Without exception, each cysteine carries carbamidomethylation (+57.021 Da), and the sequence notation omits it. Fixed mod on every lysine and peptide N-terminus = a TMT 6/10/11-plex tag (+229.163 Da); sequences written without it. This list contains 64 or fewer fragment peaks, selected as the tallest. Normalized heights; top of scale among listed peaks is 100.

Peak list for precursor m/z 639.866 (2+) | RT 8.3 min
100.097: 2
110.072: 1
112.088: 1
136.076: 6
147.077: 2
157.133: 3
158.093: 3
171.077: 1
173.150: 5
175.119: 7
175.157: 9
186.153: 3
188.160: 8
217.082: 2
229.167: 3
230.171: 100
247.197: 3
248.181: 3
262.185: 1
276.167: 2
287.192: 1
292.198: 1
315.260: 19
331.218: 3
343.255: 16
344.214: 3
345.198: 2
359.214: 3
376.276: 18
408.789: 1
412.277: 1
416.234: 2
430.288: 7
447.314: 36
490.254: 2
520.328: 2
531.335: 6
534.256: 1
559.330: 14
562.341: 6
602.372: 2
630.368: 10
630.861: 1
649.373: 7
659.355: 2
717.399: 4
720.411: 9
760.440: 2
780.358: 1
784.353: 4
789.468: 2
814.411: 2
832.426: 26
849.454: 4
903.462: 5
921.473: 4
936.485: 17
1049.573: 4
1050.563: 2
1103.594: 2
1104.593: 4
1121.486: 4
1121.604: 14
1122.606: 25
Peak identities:
* 217.082 = internal SE
* 230.171 = whole tag
* 315.260 = a1
* 343.255 = b1
* 376.276 = y1
* 412.277 = b2-18
* 430.288 = b2
* 447.314 = y2
* 531.335 = a3
* 559.330 = b3
* 562.341 = y3
* 602.372 = a4
* 630.368 = b4
* 630.861 = precursor-18(2+)
* 649.373 = y4
* 717.399 = b5
* 720.411 = y5
* 814.411 = b6-18
* 832.426 = b6
* 849.454 = y6
* 903.462 = b7
* 936.485 = y7
Possible identities:
1) ISEASDAK [firm, 99%]
Chemical formula: C49[13C]8H97N11[15N]2O19
Calculated mass: 1277.7233 Da
Protein's organism: Danio rerio
Neutral mass: 1277.717 Da
Stretches of unproven order: none

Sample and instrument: In terms of species, the sample is from Danio rerio. The sample: material: testis; time: 21 days exposure. Protein cleavage by trypsin. The mass spectrometer used for acquisition was Q Exactive.